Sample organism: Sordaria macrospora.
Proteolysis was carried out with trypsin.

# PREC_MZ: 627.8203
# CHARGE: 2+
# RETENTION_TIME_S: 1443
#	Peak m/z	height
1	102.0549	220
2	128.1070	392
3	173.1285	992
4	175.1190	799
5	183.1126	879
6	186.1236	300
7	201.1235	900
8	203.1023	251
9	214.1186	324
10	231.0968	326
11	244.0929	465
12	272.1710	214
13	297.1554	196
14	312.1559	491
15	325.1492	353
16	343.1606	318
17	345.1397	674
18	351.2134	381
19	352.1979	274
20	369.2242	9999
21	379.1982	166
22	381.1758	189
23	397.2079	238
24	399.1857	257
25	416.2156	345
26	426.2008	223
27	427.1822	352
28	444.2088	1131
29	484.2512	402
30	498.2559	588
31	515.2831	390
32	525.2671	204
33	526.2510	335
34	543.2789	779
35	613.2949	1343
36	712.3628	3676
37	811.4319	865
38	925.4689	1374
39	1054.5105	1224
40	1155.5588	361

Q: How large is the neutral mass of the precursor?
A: By the relation M = (m/z − 1.00728) × 2, M is 1253.626 Da.

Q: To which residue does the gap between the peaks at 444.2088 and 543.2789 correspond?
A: The residue matching the gap of 99.0701 is valine (V), residue mass 99.0684.

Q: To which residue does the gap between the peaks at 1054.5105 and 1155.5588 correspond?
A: For a gap of 101.0483, the match is threonine (T), with residue mass 101.0477.

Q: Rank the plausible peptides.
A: {"VTENVVEDPPR": "99%"}

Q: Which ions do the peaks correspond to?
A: 175.1190 = y1, 272.1710 = y2, 369.2242 = y3, 484.2512 = y4, 613.2949 = y5, 712.3628 = y6, 811.4319 = y7, 925.4689 = y8, 1054.5105 = y9, 1155.5588 = y10, 201.1235 = b2, 444.2088 = b4, 543.2789 = b5, 351.2134 = y3-H2O, 352.1979 = y3-NH3, 183.1126 = b2-H2O, 312.1559 = b3-H2O, 426.2008 = b4-H2O, 427.1822 = b4-NH3, 525.2671 = b5-H2O, 526.2510 = b5-NH3, 173.1285 = a2, 416.2156 = a4, 515.2831 = a5, 186.1236 = int NV-CO, 203.1023 = int TE-CO, 214.1186 = int NV, 231.0968 = int TE, 244.0929 = int EN, 325.1492 = int ENV-H2O, 343.1606 = int ENV, 345.1397 = int TEN, 102.0549 = E immonium

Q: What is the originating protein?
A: DUF4110 domain-containing protein (SMACR_00381, A0A8S8ZMV9), residues 65 to 75.

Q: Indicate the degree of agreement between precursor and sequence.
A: Using the theoretical m/z of 627.8199, one obtains an error of +0.7 ppm.